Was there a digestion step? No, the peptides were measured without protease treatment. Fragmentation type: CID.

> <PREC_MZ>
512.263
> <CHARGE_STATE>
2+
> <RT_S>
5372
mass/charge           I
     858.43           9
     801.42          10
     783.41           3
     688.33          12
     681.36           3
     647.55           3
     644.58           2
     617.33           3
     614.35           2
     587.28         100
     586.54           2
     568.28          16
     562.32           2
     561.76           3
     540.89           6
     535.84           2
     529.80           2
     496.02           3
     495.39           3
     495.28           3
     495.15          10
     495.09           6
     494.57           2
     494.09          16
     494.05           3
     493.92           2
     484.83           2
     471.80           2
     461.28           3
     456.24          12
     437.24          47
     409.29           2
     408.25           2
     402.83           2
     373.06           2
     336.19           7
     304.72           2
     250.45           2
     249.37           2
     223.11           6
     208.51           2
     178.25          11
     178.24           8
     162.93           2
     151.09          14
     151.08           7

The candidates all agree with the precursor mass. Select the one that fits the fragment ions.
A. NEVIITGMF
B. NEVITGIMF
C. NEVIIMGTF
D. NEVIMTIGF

Answer: D, NEVIMTIGF. Matched b and y fragment ions: 4 for A, 4 for B, 4 for C and 10 for D.

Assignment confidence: 99%
Fragment matches: 223.11 = y2 | 336.19 = y3 | 437.24 = y4 | 456.24 = b4 | 568.28 = y5 | 587.28 = b5 | 681.36 = y6 | 688.33 = b6 | 783.41 = b7-H2O | 801.42 = b7 | 858.43 = b8